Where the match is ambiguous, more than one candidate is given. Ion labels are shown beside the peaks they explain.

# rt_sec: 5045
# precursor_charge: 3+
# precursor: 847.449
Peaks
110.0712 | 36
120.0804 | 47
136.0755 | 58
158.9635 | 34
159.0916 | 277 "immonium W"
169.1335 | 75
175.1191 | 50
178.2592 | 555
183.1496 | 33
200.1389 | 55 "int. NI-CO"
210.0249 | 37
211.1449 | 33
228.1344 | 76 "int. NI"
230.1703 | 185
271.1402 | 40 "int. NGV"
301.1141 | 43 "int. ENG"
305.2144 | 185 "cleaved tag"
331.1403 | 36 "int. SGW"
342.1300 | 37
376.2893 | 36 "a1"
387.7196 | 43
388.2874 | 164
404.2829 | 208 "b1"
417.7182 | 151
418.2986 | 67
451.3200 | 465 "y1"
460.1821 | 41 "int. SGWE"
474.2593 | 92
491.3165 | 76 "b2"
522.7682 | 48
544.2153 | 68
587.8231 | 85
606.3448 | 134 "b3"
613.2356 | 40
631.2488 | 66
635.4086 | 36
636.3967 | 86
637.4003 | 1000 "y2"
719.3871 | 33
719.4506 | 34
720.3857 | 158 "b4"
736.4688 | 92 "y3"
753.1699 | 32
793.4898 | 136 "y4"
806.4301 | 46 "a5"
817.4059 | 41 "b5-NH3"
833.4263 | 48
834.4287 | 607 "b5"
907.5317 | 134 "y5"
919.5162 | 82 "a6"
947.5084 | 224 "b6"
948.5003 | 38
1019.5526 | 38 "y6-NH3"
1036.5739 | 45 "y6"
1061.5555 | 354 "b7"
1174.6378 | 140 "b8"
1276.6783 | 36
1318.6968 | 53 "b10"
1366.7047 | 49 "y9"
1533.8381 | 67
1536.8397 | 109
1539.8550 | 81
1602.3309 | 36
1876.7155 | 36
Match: [TMTpro]-VSDNNINISGWENGVWK[TMTpro] (0.90)
Formula: C101[13C]14H176N26[15N]4O34; Intensity explained: 65%; Backbone bonds with an ion: 15 of 16; Protein: Peptide-N(4)-(N-acetyl-beta-glucosaminyl)asparagine amidase (Ngly1, Q9JI78); Organism: Mus musculus

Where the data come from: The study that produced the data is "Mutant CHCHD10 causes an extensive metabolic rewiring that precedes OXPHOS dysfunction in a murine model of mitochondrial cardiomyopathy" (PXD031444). Sample: Mus musculus. Recorded for this sample: material: heart. enzyme=trypsin. Spectra were recorded on Orbitrap Fusion Lumos using HCD fragmentation.